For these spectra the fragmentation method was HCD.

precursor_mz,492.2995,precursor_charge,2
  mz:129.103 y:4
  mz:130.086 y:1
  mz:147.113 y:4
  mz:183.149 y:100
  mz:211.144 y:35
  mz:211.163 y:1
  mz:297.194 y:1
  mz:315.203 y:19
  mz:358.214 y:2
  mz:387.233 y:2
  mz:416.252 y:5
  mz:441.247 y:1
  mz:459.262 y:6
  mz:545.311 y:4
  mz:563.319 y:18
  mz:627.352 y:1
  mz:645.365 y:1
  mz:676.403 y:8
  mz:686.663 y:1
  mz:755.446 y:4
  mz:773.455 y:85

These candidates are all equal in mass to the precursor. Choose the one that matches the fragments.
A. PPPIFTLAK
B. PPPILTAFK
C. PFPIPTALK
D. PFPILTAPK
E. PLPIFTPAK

E = PLPIFTPAK. Counting the matched b and y ions gives 1 for A, 1 for B, 1 for C, 3 for D and 8 for E.

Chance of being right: 0.99
Identified fragments: [(129.103, "y1-H2O"), (130.086, "y1-NH3"), (147.113, "y1"), (183.149, "a2"), (211.144, "b2"), (297.194, "y3-H2O"), (315.203, "y3"), (358.214, "internal PIF"), (387.233, "y7++"), (416.252, "y4"), (459.262, "internal PIFT"), (545.311, "y5-H2O"), (563.319, "y5"), (627.352, "internal PIFTPA"), (676.403, "y6"), (755.446, "y7-H2O"), (773.455, "y7")]